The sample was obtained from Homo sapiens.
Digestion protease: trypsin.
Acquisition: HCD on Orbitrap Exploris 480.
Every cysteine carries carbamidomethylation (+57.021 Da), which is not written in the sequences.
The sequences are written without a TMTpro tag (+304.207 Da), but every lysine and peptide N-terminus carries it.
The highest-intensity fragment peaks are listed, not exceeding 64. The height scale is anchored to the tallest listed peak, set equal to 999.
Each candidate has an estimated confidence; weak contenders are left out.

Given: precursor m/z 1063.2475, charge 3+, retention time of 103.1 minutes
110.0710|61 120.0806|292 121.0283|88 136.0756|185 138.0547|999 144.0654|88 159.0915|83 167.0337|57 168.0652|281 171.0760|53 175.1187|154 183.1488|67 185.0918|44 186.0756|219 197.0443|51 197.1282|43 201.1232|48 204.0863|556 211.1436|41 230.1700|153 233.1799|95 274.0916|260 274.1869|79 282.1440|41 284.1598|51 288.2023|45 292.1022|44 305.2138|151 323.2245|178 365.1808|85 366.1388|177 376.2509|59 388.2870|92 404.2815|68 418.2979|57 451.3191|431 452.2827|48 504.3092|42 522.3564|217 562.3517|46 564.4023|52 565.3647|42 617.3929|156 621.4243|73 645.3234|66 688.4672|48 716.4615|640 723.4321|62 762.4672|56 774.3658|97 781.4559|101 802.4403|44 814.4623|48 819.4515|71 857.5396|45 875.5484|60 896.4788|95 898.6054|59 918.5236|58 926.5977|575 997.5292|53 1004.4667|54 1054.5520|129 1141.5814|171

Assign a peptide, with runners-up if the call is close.
AQLVPLPPSTYVEFTVSGTDCVAK (almost certain, 99%)

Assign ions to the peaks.
716.4615 (b4), 926.5977 (b6), 451.3191 (y1), 120.0806 (imm F), 522.3564 (y2), 136.0756 (imm Y), 1141.5814 (y8), 617.3929 (b3), 305.2138 (intact tag), 1054.5520 (y7), 781.4559 (y4), 896.4788 (y5), 621.4243 (y3), 645.3234 (internal PPSTYV), 898.6054 (a6), 376.2509 (b1), 997.5292 (y6), 688.4672 (a4), 504.3092 (b2), 282.1440 (internal PPS)

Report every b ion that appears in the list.
b1, b2, b3, b4 and b6.

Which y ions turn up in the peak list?
y1, y2, y3, y4, y5, y6, y7 and y8.

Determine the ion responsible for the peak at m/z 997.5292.
You are looking at y6 at m/z 997.5292, which corresponds to the last 6 residues (TDCVAK), charge 1+.